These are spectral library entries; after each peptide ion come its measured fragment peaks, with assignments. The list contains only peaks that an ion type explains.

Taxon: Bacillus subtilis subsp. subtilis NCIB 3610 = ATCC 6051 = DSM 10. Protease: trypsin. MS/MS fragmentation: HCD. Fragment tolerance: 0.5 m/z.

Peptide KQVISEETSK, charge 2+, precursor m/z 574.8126
    [216.07:25] (y2-H2O)
    [240.13:36] (b2-NH3)
    [257.12:27] (b2)
    [335.20:20] (y3)
    [469.14:17] (b4)
    [565.95:100] (p-H2O 2+)
    [680.11:54] (y6)
    [793.35:29] (y7)
    [794.36:16] (y7 13C)
    [892.50:82] (y8)
    [1020.38:25] (y9)
Estimated probability: 0.99

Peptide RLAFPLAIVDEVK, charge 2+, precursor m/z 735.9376
    [228.08:20] (y2-H2O)
    [246.15:93] (y2)
    [375.21:21] (y3)
    [385.38:43] (b7 2+)
    [441.94:46] (b8 2+)
    [488.24:36] (b4)
    [490.21:33] (y4)
    [589.17:22] (y5)
    [698.24:34] (b6)
    [769.43:100] (b7)
    [770.44:26] (b7 13C)
    [882.41:71] (b8)
    [883.49:32] (b8 13C)
    [981.44:24] (b9)
    [1096.55:98] (b10)
    [1097.47:31] (b10 13C)
Estimated probability: 0.99

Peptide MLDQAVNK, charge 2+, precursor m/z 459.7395
    [217.15:100] (a2)
    [243.10:3] (y2-H2O)
    [244.13:17] (y2-NH3)
    [245.12:16] (b2)
    [261.16:28] (y2)
    [343.18:3] (y3-NH3)
    [360.16:15] (y3 or b3)
    [413.24:2] (y4-H2O)
    [414.17:9] (y4-NH3)
    [415.13:2] (y4-NH3 13C)
    [431.18:12] (y4)
    [432.14:2] (y4 13C)
    [541.17:4] (b5-H2O)
    [542.22:9] (b5-NH3 or y5-NH3)
    [559.20:15] (b5 or y5)
    [657.35:5] (y6-NH3)
    [674.29:68] (y6)
    [675.29:16] (y6 13C)
    [787.36:30] (y7)
    [788.40:10] (y7 13C)
Estimated probability: 0.99

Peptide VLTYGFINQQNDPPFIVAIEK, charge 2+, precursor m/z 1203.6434
    [213.26:13] (b2)
    [276.17:23] (y2)
    [296.20:16] (b3-H2O)
    [314.23:25] (b3)
    [389.19:27] (y3)
    [460.20:73] (y4)
    [461.17:17] (y4 13C)
    [516.25:8] (b5-H2O)
    [559.23:42] (y5)
    [560.22:17] (y5 13C)
    [653.49:8] (a6)
    [663.14:21] (b6-H2O)
    [672.24:15] (y6)
    [673.20:9] (y6 13C)
    [681.21:20] (b6)
    [682.28:9] (b6 13C)
    [776.42:7] (b7-H2O)
    [916.44:10] (y8)
    [1013.52:100] (y9)
    [1128.64:12] (y10)
Estimated probability: 0.99